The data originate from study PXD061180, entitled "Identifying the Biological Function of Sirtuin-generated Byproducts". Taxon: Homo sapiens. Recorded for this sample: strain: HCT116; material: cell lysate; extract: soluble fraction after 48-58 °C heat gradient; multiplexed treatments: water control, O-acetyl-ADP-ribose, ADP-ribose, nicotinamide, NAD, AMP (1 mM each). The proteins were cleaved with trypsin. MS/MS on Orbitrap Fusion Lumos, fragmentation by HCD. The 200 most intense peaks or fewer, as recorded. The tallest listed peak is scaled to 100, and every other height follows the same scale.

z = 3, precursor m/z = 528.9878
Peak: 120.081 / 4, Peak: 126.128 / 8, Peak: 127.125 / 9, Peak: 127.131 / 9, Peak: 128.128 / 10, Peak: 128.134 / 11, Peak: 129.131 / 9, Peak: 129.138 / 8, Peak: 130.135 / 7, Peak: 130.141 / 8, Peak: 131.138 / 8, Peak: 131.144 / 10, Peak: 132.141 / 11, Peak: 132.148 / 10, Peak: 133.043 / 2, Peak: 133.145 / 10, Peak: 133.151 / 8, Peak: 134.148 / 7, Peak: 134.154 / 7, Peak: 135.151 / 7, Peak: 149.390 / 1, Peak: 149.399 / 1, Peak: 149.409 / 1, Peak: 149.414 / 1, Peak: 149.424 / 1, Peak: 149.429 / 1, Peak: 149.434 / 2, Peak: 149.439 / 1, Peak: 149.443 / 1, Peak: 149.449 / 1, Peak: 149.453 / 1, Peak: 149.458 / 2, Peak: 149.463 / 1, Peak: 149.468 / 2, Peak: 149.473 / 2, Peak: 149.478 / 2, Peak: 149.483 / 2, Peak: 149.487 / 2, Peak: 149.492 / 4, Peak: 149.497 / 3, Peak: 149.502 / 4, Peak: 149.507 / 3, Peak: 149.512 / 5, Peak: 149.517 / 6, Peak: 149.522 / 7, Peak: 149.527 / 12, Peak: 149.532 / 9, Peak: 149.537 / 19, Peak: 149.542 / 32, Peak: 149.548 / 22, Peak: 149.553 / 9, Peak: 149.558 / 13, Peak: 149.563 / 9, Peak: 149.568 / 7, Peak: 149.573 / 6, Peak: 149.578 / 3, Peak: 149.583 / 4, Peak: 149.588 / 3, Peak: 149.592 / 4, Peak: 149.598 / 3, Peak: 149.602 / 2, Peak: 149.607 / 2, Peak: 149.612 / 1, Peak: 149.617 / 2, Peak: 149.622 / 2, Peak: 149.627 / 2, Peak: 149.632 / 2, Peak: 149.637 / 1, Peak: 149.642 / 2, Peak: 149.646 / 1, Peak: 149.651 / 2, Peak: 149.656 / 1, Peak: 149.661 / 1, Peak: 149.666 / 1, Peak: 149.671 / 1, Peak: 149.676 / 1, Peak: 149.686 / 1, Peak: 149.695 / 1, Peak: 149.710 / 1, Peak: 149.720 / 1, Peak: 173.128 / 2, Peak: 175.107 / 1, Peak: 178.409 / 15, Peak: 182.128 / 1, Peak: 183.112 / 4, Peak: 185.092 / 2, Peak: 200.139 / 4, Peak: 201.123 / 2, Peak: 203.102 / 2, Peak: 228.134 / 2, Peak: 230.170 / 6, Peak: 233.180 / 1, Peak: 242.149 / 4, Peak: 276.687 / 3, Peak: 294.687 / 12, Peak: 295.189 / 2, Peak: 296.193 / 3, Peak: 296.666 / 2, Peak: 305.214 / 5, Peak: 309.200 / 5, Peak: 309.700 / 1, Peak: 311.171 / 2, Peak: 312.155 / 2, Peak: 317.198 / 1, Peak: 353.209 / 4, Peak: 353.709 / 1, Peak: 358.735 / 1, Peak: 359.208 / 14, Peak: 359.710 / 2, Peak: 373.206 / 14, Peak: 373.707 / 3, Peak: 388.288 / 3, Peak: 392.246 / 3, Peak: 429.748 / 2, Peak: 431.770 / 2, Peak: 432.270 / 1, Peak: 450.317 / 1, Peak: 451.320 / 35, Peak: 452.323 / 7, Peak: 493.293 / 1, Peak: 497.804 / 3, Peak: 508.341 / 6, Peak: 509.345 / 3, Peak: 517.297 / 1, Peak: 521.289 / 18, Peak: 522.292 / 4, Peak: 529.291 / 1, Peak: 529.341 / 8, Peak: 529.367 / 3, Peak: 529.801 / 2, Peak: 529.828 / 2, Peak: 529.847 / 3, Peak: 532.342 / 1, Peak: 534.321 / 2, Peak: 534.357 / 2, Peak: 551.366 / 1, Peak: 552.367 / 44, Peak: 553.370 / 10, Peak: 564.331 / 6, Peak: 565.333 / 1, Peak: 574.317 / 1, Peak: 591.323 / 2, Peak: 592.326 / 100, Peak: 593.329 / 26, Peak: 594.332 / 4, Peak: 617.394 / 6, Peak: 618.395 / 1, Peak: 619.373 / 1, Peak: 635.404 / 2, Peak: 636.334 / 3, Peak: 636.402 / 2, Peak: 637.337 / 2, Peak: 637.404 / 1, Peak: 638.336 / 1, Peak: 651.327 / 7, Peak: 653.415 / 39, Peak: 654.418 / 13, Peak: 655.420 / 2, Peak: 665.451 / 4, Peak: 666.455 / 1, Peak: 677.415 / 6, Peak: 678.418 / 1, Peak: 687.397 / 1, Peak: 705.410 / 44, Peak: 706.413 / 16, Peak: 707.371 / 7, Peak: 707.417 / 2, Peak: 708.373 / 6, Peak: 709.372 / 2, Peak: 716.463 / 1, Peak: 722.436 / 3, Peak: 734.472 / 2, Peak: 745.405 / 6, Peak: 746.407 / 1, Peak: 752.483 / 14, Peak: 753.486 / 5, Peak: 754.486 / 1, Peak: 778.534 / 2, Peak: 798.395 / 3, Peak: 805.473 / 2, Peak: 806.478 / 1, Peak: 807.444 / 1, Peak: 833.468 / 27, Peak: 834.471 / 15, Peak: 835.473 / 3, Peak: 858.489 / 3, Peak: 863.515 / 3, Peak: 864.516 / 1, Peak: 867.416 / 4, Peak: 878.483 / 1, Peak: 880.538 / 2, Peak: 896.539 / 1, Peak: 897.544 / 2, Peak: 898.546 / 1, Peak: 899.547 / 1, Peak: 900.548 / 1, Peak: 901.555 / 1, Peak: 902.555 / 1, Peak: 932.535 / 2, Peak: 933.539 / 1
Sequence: [TMTpro]-SEAIQVTTK[TMTpro] (very high)
Chemical formula: C57[13C]14H123N13[15N]4O22; Calculated monoisotopic mass: 1583.9380 Da; Mass error: +2.3 ppm; Backbone bonds with an ion: 8 of 8; Organism: Homo sapiens; Observed mass: 1583.942 Da; Order not shown by the fragments: none
Matched peaks: reporter ion at 126.128 | reporter ion at 127.125 | reporter ion at 127.131 | reporter ion at 128.128 | reporter ion at 128.134 | reporter ion at 129.131 | reporter ion at 129.138 | reporter ion at 130.135 | reporter ion at 130.141 | reporter ion at 131.138 | reporter ion at 131.144 | reporter ion at 132.141 | reporter ion at 132.148 | reporter ion at 133.145 | reporter ion at 133.151 | reporter ion at 134.148 | reporter ion at 134.154 | reporter ion at 135.151 | int. VT-CO at 173.128 | int. TT-CO at 175.107 | int. VT-H2O at 183.112 | int. TT-H2O at 185.092 | int. QV-CO at 200.139 | int. VT at 201.123 | int. TT at 203.102 | int. QV at 228.134 | int. IQ at 242.149 | y2^2 at 276.687 | intact tag at 305.214 | b1 at 392.246 | y5-H2O^2 at 431.770 | y5-H2O^2+i at 432.270 | y1 at 451.320 | y1+i at 452.323 | a2 at 493.293 | b2 at 521.289 | b2+i at 522.292 | y2-H2O at 534.357 | y2 at 552.367 | y2+i at 553.370 | a3 at 564.331 | a3+i at 565.333 | b3-H2O at 574.317 | b3 at 592.326 | b3+i at 593.329 | b3+2i at 594.332 | y3-H2O at 635.404 | y3 at 653.415 | y3+i at 654.418 | y3+2i at 655.420 | a4 at 677.415 | a4+i at 678.418 | b4-H2O at 687.397 | b4 at 705.410 | b4+i at 706.413 | b4+2i at 707.417 | y4-H2O at 734.472 | y4 at 752.483 | y4+i at 753.486 | y4+2i at 754.486 | a5 at 805.473 | a5+i at 806.478 | b5 at 833.468 | b5+i at 834.471 | b5+2i at 835.473 | y5-NH3 at 863.515 | y5-NH3+i at 864.516 | y5 at 880.538 | b6 at 932.535 | b6+i at 933.539